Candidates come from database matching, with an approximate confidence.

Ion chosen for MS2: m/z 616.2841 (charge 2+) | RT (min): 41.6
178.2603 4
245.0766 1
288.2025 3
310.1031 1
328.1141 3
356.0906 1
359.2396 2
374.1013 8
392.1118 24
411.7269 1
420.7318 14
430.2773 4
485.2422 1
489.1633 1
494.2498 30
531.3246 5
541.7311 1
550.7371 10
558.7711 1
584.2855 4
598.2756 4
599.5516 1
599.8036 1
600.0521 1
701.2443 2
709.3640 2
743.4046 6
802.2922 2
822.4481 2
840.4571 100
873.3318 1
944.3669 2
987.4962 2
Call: DEM[Oxidation]PPDTAARL - 0.99
PTMs: oxidation on M3
Calculated monoisotopic mass: 1230.5551 Da
Matched intensity: 93%
Source protein: Set1/Ash2 histone methyltransferase complex subunit ASH2 (ASH2L, Q9UBL3)
Position in protein: 428-438
Organism: Homo sapiens
Order not shown by the fragments: P5-D6
Ions assigned: b2 = 245.0766, y2 = 288.2025, b3-CH4SO = 328.1141, y3 = 359.2396, b3-H2O = 374.1013, b3 = 392.1118, y8-H2O++ = 411.7269, y8++ = 420.7318, y4 = 430.2773, y9-H2O++ = 485.2422, b4 = 489.1633, y9++ = 494.2498, y5 = 531.3246, b10-H2O++ = 541.7311, b10++ = 550.7371, y10++ = 558.7711, precursor-CH4SO++ = 584.2855, b6 = 701.2443, y7 = 743.4046, b7 = 802.2922, y8-H2O = 822.4481, y8 = 840.4571, b8 = 873.3318, b9 = 944.3669, y9 = 987.4962

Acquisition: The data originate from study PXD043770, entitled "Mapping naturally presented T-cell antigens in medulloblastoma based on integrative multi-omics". The sample analysed here came from Homo sapiens. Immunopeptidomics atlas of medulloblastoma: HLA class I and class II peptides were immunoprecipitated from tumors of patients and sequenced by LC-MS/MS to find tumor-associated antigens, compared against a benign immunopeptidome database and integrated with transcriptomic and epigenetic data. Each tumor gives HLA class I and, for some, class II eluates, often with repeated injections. Recorded for this sample: material: brain tumor tissue; clinical group: medulloblastoma; extract: HLA class I immunoprecipitation (W6/32). No enzymatic digestion preceded the measurement of these peptides. The instrument was Orbitrap Fusion Lumos, and the fragmentation method was CID.